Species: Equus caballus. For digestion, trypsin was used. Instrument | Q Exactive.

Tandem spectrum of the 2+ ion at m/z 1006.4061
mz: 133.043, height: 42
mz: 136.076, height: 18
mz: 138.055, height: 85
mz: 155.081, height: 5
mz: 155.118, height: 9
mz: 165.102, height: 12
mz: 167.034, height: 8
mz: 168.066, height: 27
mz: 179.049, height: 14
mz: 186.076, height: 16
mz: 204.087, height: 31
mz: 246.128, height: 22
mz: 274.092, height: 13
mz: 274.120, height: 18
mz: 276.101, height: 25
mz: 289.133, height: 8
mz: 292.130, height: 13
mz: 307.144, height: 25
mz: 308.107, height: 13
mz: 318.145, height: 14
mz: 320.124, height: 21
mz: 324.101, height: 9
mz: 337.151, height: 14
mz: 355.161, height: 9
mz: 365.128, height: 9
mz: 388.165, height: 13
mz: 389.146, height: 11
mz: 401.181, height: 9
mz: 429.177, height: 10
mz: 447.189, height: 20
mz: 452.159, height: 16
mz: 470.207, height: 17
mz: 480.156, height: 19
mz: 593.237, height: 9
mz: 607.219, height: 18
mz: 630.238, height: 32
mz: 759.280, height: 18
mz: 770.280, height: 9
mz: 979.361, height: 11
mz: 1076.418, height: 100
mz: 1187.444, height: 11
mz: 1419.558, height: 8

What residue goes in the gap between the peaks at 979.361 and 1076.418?
The residue matching the gap of 97.057 is proline (P), residue mass 97.053.

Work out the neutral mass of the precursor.
That works out to 2010.798 Da: (m/z − 1.00728) × 2.

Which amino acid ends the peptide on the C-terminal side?
Lysine, symbol K.

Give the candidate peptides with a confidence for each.
N[Deamidated]GFC[Carbamidomethyl]LNTQPGYEC[Carbamidomethyl]YC[Carbamidomethyl]K
Posterior probability: 0.98

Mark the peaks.
y8 (1076.418), immonium C(cam) (133.043), y4 (630.238), y2 (307.144), b3 (320.124), internal PGYE (447.189), b4 (480.156), immonium Y (136.076), internal PGYEC[Carbamidomethyl] (607.219), y5 (759.280), y3 (470.207), a4 (452.159), internal PGY (318.145), internal C[Carbamidomethyl]LN (388.165), a3 (292.130), y7 (979.361), y9-NH3 (1187.444), b5 (593.237), internal GFC[Carbamidomethyl] (365.128), internal PGYEC[Carbamidomethyl]Y (770.280), y11 (1419.558), y2-H2O (289.133)

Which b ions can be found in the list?
b3, b4 and b5.

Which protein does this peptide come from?
Latent-transforming growth factor beta-binding protein 1 (LTBP1, F6W6E8), residues 1432 to 1447.

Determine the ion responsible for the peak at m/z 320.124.
The signal at m/z 320.124 is annotated b3: the first 3 residues (NGF), charge 1+.